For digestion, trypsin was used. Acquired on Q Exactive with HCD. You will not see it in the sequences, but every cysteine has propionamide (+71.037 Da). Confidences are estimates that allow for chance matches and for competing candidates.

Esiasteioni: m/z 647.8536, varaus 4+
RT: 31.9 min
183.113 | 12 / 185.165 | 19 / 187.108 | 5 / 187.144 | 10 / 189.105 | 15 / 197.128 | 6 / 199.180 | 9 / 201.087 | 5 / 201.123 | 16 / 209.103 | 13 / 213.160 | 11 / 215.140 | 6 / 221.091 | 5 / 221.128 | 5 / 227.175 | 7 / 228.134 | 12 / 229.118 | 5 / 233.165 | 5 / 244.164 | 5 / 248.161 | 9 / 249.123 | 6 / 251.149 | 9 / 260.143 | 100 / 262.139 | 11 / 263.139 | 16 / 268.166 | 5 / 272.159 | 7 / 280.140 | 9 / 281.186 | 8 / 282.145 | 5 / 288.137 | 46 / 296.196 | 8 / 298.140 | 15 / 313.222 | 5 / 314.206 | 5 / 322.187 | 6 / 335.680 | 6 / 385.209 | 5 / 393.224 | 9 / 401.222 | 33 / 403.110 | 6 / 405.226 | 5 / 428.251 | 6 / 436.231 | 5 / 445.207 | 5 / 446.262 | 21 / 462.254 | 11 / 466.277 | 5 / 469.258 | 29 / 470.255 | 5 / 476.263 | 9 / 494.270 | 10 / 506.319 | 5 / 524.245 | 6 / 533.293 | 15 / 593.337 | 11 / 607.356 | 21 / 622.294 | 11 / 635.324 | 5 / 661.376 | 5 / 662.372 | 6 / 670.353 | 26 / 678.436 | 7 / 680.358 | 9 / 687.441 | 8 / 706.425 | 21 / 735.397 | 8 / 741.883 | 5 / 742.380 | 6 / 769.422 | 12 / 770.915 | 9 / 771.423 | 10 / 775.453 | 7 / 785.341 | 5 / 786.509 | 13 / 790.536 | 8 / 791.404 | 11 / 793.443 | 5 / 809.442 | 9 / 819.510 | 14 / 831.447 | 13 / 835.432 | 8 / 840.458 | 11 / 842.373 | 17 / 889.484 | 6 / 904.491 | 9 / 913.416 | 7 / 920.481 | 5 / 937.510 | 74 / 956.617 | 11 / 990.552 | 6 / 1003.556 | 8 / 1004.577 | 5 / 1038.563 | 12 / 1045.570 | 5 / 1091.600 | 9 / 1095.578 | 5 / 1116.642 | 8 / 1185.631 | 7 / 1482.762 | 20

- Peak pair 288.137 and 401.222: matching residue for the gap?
  The observed gap, 113.085, agrees with the residue mass of leucine or isoleucine (L/I), 113.084.

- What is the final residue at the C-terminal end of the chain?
  Residue: lysine (K).

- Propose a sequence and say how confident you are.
  - CLLVTLAAHLPAEFTPAVHASLDK (confidence 0.99)

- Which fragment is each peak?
  y2 262.139 | y4 462.254 | y5 533.293 | y6 670.353 | y6^2 335.680 | y7 769.422 | y8 840.458 | y9 937.510 | y9^2 469.258 | y10 1038.563 | y11 1185.631 | y14 1482.762 | y14^2 741.883 | b2 288.137 | b3 401.222 | y9-NH3 920.481 | a2 260.143 | PAV internal 268.166 | ASL internal 272.159 | AAH internal 280.140 | LVT-H2O internal 296.196 | PAE internal 298.140 | LVT internal 314.206 | AHL internal 322.187 | LAAH internal 393.224 | PAVH internal 405.226 | PAEF internal 445.207 | PAVHA internal 476.263 | y14^2 iso1 742.380

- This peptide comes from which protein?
  Hemoglobin subunit alpha (HBA1, P69905), residues 105 to 128.

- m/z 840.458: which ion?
  Ion: y8. m/z: 840.458. Corresponds to the last 8 residues (AVHASLDK), charge 1+.